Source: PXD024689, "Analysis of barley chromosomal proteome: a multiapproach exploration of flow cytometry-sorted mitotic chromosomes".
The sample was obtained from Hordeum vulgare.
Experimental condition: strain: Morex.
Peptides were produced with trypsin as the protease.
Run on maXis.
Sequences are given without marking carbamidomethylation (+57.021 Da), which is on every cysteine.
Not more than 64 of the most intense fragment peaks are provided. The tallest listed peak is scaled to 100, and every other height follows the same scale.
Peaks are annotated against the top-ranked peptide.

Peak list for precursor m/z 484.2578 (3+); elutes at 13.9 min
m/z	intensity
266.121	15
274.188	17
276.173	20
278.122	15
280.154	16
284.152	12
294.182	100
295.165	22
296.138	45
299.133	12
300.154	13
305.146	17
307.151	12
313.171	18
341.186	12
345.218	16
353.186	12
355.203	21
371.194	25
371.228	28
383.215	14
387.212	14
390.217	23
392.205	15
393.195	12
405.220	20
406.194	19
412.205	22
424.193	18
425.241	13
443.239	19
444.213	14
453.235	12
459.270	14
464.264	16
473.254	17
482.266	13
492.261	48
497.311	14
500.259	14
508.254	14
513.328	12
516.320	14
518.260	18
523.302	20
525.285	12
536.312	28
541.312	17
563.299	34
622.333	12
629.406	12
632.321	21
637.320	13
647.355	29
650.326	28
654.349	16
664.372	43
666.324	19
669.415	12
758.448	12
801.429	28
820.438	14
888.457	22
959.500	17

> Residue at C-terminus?
K (lysine).

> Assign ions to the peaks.
294.18 y2
536.31 y4
664.37 y5
801.43 y6
888.46 y7
959.50 y8
296.14 b3
393.20 b4
492.26 b5
563.30 b6
650.33 b7
276.17 y2-H2O
405.22 y3-H2O
632.32 b7-H2O
464.26 a5
622.33 a7
353.19 int(QLE-H2O)
355.20 int(ASPV)
371.19 int(QLE)
508.25 int(HQLE)

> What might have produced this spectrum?
  HASPVASHQLEFK	very strong, 99%